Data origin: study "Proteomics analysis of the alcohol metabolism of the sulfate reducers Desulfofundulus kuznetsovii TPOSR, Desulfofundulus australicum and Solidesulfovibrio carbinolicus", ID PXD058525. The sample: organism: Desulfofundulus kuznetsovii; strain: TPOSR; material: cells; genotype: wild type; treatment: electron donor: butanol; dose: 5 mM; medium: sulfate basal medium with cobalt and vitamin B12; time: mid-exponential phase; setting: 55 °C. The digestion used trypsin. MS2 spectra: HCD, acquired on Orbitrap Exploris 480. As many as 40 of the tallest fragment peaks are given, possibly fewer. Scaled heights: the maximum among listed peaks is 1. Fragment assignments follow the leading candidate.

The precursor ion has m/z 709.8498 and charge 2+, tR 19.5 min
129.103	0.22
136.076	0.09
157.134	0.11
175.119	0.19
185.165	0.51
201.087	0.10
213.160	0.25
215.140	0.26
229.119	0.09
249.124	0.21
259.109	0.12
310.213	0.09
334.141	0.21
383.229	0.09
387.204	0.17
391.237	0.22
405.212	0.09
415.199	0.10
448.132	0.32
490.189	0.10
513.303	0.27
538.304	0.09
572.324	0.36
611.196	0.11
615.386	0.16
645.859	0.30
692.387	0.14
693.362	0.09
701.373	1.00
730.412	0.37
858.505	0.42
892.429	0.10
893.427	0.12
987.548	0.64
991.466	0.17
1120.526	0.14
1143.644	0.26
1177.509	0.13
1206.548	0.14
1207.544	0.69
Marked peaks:
1206.548: y10
213.160: b2 +VL
129.103: y1-18
185.165: a2
Candidate: VLSEDDEEIEIK, 0.60 or something else, 0.40